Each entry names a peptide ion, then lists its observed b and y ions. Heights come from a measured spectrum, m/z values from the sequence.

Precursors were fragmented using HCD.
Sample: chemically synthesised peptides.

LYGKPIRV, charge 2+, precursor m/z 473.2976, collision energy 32
118.086 [20] y(1); 242.666 [20] y(4)^2+; 274.187 [20] y(2);
277.155 [90] b(2); 306.713 [30] y(5)^2+; 334.176 [30] b(3);
335.224 [60] y(6)^2+; 387.271 [10] y(3); 416.756 [340] y(7)^2+;
484.324 [959] y(4); 612.419 [80] y(5); 669.441 [999] y(6);
832.504 [230] y(7)

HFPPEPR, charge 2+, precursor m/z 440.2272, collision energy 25
175.119 [20] y(1); 272.172 [200] y(2); 285.135 [609] b(2);
298.164 [60] y(5)^2+; 371.698 [10] y(6)^2+; 498.267 [40] y(4);
595.320 [999] y(5); 608.283 [50] b(5); 742.388 [120] y(6)

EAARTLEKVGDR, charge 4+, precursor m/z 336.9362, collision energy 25
175.119 [200] y(1); 223.622 [70] y(4)^2+; 272.824 [10] y(7)^3+;
287.669 [170] y(5)^2+; 290.146 [30] y(2); 347.167 [919] y(3);
352.190 [260] y(6)^2+; 352.533 [140] b(10)^3+; 358.540 [440] y(9)^3+;
382.219 [789] y(10)^3+; 405.898 [360] y(11)^3+; 408.732 [220] y(7)^2+;
428.225 [20] b(4); 446.236 [999] y(4); 450.251 [60] b(8)^2+;
459.256 [230] y(8)^2+; 572.825 [10] y(10)^2+; 574.331 [250] y(5);
642.357 [90] b(6); 703.373 [180] y(6); 816.457 [20] y(7)

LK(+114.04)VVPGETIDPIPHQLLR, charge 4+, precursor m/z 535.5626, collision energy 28
175.119 [30] y(1); 288.203 [20] y(2); 325.203 [40] y(8)^3+;
326.213 [30] b(5)^2+; 333.706 [60] y(5)^2+; 354.724 [20] b(6)^2+;
356.229 [80] b(2); 382.232 [759] y(6)^2+; 401.287 [30] y(3);
419.245 [30] b(7)^2+; 434.922 [20] y(11)^3+; 438.774 [30] y(7)^2+;
455.298 [150] b(3); 469.769 [70] b(8)^2+; 487.301 [889] y(8)^2+;
544.814 [809] y(9)^2+; 554.366 [679] b(4); 562.318 [20] y(15)^3+;
601.356 [210] y(10)^2+; 651.880 [330] y(11)^2+; 666.405 [50] y(5);
708.440 [240] b(6); 716.401 [30] y(12)^2+; 744.912 [90] y(13)^2+;
763.457 [999] y(6); 793.438 [80] y(14)^2+; 837.483 [330] b(7);
876.541 [30] y(7); 938.531 [230] b(8); 973.594 [140] y(8);
1088.621 [50] y(9)

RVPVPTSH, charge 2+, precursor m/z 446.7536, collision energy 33
156.077 [999] y(1); 243.109 [240] y(2); 256.177 [50] b(2);
344.156 [30] y(3); 441.209 [130] y(4); 452.298 [330] b(4);
650.398 [110] b(6); 737.430 [200] b(7)

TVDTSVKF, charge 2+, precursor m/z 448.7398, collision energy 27
166.086 [70] y(1); 201.123 [420] b(2); 294.181 [250] y(2);
316.150 [70] b(3); 393.250 [40] y(3); 398.216 [10] y(7)^2+;
417.198 [10] b(4); 480.282 [60] y(4); 581.329 [140] y(5);
696.356 [999] y(6); 795.425 [60] y(7)

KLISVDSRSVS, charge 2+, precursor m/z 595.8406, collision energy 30
106.050 [35] y(1); 242.186 [210] b(2); 355.270 [245] b(3);
442.302 [53] b(4); 450.269 [35] b(8)^2+; 493.785 [53] b(9)^2+;
535.283 [386] y(5); 541.371 [70] b(5); 543.319 [245] b(10)^2+;
650.310 [228] y(6); 656.398 [88] b(6); 749.379 [193] y(7);
836.411 [946] y(8); 949.495 [999] y(9); 1062.579 [421] y(10)

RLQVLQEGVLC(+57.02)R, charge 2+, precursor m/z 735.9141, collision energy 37
175.119 [999] y(1); 335.150 [120] y(2); 369.735 [70] b(6)^2+;
398.251 [130] b(3); 431.216 [350] y(7)^2+; 434.256 [100] b(7)^2+;
448.234 [70] y(3); 462.767 [70] b(8)^2+; 497.319 [170] b(4);
604.324 [699] y(5); 610.404 [320] b(5); 733.366 [200] y(6);
738.462 [260] b(6); 861.425 [300] y(7); 867.505 [360] b(7);
924.526 [519] b(8); 974.509 [460] y(8); 1023.595 [480] b(9);
1073.577 [230] y(9); 1136.679 [310] b(10); 1201.636 [360] y(10);
1296.709 [60] b(11); 1314.720 [509] y(11)

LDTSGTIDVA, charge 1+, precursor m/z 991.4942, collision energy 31
229.118 [340] b(2); 330.166 [779] b(3); 417.198 [100] b(4);
474.219 [699] b(5); 575.267 [999] b(6); 688.351 [160] b(7);
803.378 [599] b(8)